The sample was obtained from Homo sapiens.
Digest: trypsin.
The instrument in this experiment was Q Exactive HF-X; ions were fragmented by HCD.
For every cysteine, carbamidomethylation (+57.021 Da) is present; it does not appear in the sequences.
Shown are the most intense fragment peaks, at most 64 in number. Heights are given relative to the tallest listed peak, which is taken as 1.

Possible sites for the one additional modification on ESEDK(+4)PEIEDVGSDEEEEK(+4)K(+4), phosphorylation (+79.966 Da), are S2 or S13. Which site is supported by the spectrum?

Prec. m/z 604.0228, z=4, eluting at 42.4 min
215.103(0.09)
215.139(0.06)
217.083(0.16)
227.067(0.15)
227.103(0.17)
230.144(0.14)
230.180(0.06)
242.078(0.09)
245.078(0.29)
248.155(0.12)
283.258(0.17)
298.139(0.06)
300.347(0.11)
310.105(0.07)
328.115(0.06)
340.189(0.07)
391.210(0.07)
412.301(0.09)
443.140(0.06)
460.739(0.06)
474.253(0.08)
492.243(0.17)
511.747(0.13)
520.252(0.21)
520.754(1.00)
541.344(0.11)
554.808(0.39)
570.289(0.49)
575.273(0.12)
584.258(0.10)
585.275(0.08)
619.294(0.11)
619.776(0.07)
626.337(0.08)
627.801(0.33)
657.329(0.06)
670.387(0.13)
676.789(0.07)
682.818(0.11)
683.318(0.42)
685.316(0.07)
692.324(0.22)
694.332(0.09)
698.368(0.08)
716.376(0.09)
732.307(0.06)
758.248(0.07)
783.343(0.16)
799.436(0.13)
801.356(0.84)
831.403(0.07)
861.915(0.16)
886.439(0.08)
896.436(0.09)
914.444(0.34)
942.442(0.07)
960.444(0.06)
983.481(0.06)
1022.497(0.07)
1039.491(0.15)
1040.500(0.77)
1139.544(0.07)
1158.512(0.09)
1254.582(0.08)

S13 bears the modification, and the peptide is ESEDK(+4)PEIEDVGS(ph)DEEEEK(+4)K(+4). There is a fit between b2 at 217.083 and y11^2+ at 676.789 and S13, and none between b2 at 217.083 and y11^2+ at 676.789 and S2.

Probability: 0.99
What each peak is:
215.103: internal DV
217.083: b2
227.067: internal ED-H2O
227.103: internal PE
230.180: internal K(+4)P
245.078: internal ED
248.155: internal DK(+4)
283.258: y2
328.115: b3-H2O
340.189: internal PEI
391.210: y6-H2O^2+
412.301: y3
443.140: b4-H2O
474.253: internal EDK(+4)P
492.243: y8-H3PO4^2+
520.252: internal EEEK(+4)
520.754: y9-H3PO4^2+
541.344: y4
570.289: y10-H3PO4^2+
584.258: internal PEIED
627.801: y11-H3PO4^2+
670.387: y5
676.789: y11^2+
692.324: y12-H3PO4^2+
732.307: y12-H2O^2+
799.436: y6
801.356: b7-H2O
861.915: y15-H3PO4^2+
983.481: y8-H3PO4
1040.500: y9-H3PO4
1158.512: b10-H2O